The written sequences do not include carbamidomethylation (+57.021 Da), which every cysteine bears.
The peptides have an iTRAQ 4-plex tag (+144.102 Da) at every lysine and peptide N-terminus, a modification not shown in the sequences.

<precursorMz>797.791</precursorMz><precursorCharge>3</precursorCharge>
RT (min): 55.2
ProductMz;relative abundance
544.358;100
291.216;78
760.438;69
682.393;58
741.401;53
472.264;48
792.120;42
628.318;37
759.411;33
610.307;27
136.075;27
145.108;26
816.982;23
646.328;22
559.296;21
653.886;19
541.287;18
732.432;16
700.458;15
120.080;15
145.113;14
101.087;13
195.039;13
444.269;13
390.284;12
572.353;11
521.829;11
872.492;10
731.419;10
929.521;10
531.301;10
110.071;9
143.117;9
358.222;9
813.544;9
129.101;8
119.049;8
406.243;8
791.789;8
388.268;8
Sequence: VNNSSLIGVGYTQTLRPGVK
P(correct): 0.99
Other contenders: nothing close
PTMs: only the fixed ones; Elemental formula: C100[13C]6H179N29[15N]2O31; Theoretical neutral mass: 2390.3525 Da; Source protein: Non-selective voltage-gated ion channel VDAC2 (VDAC2, P45880); Residues: 248-267; Organism: Homo sapiens; Residues the ladder does not order: V1-N2, Q13-T14, P17-G18
Explained peaks: 136.075 = Y immonium; 291.216 = y1; 358.222 = b2; 390.284 = y2; 444.269 = a3; 472.264 = b3; 521.829 = y8^2+; 531.301 = a4; 541.287 = b4-H2O; 544.358 = y4; 559.296 = b4; 572.353 = y9^2+; 628.318 = b5-H2O; 646.328 = b5; 653.886 = y10^2+; 682.393 = y11^2+; 700.458 = y5; 731.419 = a6; 741.401 = b6-H2O; 759.411 = b6; 760.438 = y13^2+; 791.789 = precursor-H2O^3+; 792.120 = precursor-NH3^3+; 813.544 = y6; 816.982 = y14^2+; 872.492 = b7; 929.521 = b8

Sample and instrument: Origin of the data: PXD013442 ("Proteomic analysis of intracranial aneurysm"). Organism: Homo sapiens. Protein digestion was performed with trypsin. Tandem mass spectra were obtained on LTQ Orbitrap by means of HCD fragmentation.